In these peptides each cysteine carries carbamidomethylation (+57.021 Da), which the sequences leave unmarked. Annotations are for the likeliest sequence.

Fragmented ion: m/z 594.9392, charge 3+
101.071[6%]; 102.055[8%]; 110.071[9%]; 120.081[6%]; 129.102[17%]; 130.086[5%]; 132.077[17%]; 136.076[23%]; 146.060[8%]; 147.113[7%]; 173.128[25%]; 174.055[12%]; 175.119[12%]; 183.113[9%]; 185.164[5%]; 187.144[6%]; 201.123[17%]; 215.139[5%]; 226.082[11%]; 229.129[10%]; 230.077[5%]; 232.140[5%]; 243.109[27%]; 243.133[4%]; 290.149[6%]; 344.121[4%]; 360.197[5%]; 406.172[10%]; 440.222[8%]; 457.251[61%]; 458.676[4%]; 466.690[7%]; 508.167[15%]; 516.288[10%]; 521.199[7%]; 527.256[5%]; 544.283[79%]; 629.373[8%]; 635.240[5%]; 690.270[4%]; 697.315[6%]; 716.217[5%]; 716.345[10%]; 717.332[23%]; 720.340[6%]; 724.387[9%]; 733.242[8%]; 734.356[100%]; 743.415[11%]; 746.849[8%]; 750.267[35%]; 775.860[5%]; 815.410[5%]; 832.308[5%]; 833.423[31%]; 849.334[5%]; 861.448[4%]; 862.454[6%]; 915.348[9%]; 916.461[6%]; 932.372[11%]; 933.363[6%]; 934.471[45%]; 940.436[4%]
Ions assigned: 101.071 [immonium Q] | 136.076 [immonium Y] | 173.128 [internal-VT-CO] | 175.119 [y1] | 183.113 [internal-VT-H2O] | 201.123 [internal-VT] | 226.082 [b2-NH3] | 229.129 [y4 2+] | 230.077 [internal-DN] | 232.140 [y2] | 243.109 [b2] | 290.149 [internal-VW[+3.9949]] | 360.197 [y3] | 406.172 [b3] | 440.222 [y4-NH3] | 457.251 [y4] | 508.167 [internal-YDND] | 521.199 [b4] | 527.256 [y5-NH3] | 544.283 [y5] | 635.240 [b5] | 716.345 [y6-H2O] | 717.332 [y6-NH3] | 733.242 [b6-NH3] | 734.356 [y6] | 750.267 [b6] | 815.410 [y7-H2O] | 832.308 [b7-NH3] | 833.423 [y7] | 849.334 [b7] | 916.461 [y8-H2O] | 932.372 [b8-H2O] | 933.363 [b8-NH3] | 934.471 [y8]
ID: NQYDNDVTVW[+3.9949]SPQGR [fairly high, 90%]
Monoisotopic mass: 1781.7969 Da; Backbone bonds with an ion: 13 of 14; Protein's organism: Homo sapiens; Order not shown by the fragments: N1-Q2

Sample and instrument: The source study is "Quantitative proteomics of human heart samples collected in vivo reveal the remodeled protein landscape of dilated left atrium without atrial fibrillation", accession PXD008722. Sample organism: Homo sapiens. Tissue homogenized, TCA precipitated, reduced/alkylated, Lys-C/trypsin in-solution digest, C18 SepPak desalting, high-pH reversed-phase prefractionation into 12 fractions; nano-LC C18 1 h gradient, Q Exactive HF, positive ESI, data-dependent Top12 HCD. Sample details: material: right atrium biopsy; clinical group: mitral valve regurgitation; fraction: 4. Digest: trypsin. The experiment used HCD for fragmentation.